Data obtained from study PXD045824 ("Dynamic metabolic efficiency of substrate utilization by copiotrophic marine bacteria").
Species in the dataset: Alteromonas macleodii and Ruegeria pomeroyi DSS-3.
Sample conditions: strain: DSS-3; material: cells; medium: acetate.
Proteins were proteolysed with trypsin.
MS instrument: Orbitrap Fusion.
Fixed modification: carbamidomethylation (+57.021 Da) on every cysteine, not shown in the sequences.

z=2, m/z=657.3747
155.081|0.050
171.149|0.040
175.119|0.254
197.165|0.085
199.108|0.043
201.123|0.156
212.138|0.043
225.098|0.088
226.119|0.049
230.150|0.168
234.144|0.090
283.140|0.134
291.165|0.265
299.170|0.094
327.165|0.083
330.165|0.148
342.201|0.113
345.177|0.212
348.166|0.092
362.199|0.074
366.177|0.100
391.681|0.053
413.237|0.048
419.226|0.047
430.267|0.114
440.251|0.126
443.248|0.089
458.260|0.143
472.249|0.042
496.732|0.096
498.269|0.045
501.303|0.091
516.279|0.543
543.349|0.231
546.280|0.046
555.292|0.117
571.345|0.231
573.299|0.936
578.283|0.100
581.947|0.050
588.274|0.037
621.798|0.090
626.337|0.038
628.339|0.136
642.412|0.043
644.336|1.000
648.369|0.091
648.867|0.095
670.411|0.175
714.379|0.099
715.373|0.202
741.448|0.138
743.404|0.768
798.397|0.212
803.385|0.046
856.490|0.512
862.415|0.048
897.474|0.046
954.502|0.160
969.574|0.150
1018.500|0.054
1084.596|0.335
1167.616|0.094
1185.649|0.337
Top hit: KTDLLVAGPGAGSK
Match probability: 99%
Formula: C57H100N16O19; Precursor mass error: -0.2 ppm; Share of listed intensity explained: 73%; Backbone bonds with an ion: 12 of 13; Source protein: DNA ligase (ligA, Q5LST6); Precursor neutral mass: 1312.735 Da; Order taken from the database: S13-K14
Fragment assignments: y8 644.336, y7 573.299, y9 743.404, y6 516.279, y10 856.490, y13 1185.649, y12 1084.596, y3 291.165, b5 571.345, a5 543.349, b3 345.177, b6 670.411, b2 230.150, y11 969.574, int TDL 330.165, b4 458.260, b7 741.448, int AGPG 283.140, b4-H2O 440.251, y7-H2O 555.292, a4 430.267, int DLL 342.201, precursor-NH3 2+ 648.867, precursor-H2O 2+ 648.369, y2 234.144, int TDLL 443.248, b3-H2O 327.165, y4 362.199, int GP 155.081, int AGP 226.119, y5 419.226, y6-H2O 498.269, b2-H2O 212.138